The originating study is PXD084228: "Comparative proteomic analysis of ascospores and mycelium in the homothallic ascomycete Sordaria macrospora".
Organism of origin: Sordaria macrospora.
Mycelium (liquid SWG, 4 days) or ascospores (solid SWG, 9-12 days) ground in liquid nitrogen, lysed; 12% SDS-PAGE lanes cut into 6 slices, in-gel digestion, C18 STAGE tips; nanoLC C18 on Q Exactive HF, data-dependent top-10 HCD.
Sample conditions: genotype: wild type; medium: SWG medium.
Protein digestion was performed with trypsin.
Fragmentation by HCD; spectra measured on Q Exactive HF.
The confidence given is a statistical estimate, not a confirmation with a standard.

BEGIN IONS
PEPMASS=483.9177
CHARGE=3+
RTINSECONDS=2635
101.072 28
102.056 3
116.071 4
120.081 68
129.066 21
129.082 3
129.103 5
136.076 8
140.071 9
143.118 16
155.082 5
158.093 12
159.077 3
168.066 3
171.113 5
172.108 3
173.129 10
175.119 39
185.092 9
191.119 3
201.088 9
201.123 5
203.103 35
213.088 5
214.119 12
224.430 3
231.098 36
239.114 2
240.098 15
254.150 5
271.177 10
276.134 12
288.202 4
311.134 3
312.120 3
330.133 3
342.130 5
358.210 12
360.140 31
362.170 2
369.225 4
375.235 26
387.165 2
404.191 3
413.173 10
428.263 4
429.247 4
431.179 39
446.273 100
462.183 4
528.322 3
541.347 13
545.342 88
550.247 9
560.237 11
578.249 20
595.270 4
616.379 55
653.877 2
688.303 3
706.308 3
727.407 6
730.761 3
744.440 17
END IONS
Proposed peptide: TEEAFQQAVASLR, probability 0.99
Modified residues: none; Explained intensity: 82%; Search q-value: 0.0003; Organism: Sordaria macrospora; Precursor neutral mass: 1448.731 Da; Order taken from the database: T1-E2
Fragment matches: 446.273 is y(4); 545.342 is y(5); 120.081 is Imm-F; 616.379 is y(6); 431.179 is b(4); 175.119 is y(1); 231.098 is b(2); 203.103 is a(2); 360.140 is b(3); 101.072 is Imm-Q; 375.235 is y(3); 578.249 is b(5); 744.440 is y(7); 143.118 is int(AV-CO); 276.134 is int(FQ); 158.093 is y(1)-NH3; 358.210 is y(3)-NH3; 560.237 is b(5)-H2O; 413.173 is b(4)-H2O; 271.177 is y(2)-NH3; 173.129 is int(SL-CO); 201.088 is int(EA); 727.407 is y(7)-NH3; 171.113 is int(AV); 213.088 is b(2)-H2O; 342.130 is b(3)-H2O; 201.123 is int(SL); 429.247 is y(4)-NH3; 288.202 is y(2); 428.263 is y(4)-H2O; 706.308 is b(6); 159.077 is int(AS); 312.120 is int(EEA-H2O); 688.303 is b(6)-H2O; 330.133 is int(EEA); 102.056 is Imm-E; 404.191 is int(FQQ)